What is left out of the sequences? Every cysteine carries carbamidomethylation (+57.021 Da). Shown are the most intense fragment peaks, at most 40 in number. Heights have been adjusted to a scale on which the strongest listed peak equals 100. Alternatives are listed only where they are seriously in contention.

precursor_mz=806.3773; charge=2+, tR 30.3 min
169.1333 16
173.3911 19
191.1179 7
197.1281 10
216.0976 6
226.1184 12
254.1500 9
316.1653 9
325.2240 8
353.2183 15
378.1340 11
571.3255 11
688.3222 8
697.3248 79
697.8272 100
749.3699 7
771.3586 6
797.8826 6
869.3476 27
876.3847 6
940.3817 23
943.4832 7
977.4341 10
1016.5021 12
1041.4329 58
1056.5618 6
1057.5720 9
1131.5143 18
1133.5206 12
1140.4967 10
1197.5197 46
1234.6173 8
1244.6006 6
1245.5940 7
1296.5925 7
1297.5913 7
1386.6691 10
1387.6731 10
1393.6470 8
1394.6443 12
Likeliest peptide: AFPVGVTAGDRYPDM[+15.9949]
Reliability: 75%
Could also be: AFPVGVTAGDRYP[+15.9949]DM (confidence 20%)
The fragments leave the site open.
From protein: General stress protein 69 (yhdN3, A0A0D8FR33); Location: 307-321; Protein's organism: Ferrimicrobium acidiphilum
Peak annotations (first sequence):
  169.1333 int(PV-CO)
  191.1179 a2
  197.1281 int(PV)
  254.1500 int(PVG)
  316.1653 b3
  353.2183 int(PVGV)
  378.1340 y3
  571.3255 b6
  688.3222 y13-H2O²⁺
  697.3248 y13²⁺
  697.8272 y13²⁺ M+1
  869.3476 y7
  876.3847 y8-CH4SO
  940.3817 y8
  977.4341 y9-CH4SO
  1041.4329 y9
  1133.5206 y11-CH4SO
  1140.4967 y10
  1197.5197 y11
  1234.6173 b12
  1296.5925 y12
  1297.5913 y12 M+1
  1393.6470 y13
  1394.6443 y13 M+1

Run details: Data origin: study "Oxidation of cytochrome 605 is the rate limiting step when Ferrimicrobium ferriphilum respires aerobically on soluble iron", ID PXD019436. Sample: Ferrimicrobium acidiphilum DSM 19497. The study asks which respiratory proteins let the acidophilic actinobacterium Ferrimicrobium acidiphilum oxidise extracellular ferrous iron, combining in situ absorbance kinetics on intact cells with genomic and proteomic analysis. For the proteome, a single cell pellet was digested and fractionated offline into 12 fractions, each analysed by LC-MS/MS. The sample: run type: fraction series; strain: DSM 19497; material: cells; fraction: basic reverse phase fraction 08. Digested with trypsin. Instrument: Orbitrap Fusion, HCD.